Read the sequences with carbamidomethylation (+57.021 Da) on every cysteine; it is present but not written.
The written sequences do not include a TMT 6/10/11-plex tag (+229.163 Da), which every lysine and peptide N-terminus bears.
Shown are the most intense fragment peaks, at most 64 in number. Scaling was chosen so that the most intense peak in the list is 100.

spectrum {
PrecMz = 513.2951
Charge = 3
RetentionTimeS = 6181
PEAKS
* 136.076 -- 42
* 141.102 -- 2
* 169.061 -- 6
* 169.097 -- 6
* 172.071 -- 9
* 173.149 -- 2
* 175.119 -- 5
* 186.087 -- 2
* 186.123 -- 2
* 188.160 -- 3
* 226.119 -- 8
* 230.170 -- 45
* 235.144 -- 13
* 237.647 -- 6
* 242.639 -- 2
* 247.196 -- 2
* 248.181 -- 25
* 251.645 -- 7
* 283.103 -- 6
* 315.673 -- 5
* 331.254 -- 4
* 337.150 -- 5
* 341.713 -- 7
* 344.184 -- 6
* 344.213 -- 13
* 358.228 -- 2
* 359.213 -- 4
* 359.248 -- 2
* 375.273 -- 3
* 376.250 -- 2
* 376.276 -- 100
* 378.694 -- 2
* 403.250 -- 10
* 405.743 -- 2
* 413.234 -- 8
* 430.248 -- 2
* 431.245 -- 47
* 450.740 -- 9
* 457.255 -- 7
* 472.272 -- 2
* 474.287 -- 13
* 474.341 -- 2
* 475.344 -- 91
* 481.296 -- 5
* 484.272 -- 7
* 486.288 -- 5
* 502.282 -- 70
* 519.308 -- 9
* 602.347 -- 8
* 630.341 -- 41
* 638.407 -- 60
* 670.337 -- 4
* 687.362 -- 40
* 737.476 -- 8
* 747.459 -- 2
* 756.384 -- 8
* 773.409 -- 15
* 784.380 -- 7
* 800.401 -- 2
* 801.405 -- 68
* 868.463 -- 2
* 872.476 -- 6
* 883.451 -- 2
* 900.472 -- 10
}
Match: NSAQGNVYVK, 99%
PTMs: only the fixed ones | Molecular formula: C62[13C]8H114N16[15N]2O20 | Explained intensity: 79% | Cleavages seen: 9 of 9 | From protein: RNA-binding protein 39 (RBM39, Q14498) | Protein's organism: Homo sapiens | Observed mass: 1536.863 Da | Residues the ladder does not order: none
Peak identities:
376.276: y1
475.344: y2
638.407: y3
737.476: y4
344.213: b1
431.245: b2
502.282: b3
630.341: b4
687.362: b5
801.405: b6
900.472: b7
359.248: y1-17
413.234: b2-18
484.272: b3-18
670.337: b5-17
784.380: b6-17
883.451: b7-17
403.250: a2
474.287: a3
602.347: a4
773.409: a6
872.476: a7
172.071: int. GN
186.087: int. QG
136.076: immonium Y
230.170: cleaved tag

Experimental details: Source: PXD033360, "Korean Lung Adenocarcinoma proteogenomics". The sample was obtained from Homo sapiens. Recorded for this sample: material: lung tissue; clinical group: never-smoker lung adenocarcinoma without EGFR or ALK alteration; extract: tryptic peptides, high-pH reversed-phase fraction, global proteome; fraction: 21. For digestion, trypsin was used. Acquisition details: instrument Q Exactive, fragmentation HCD.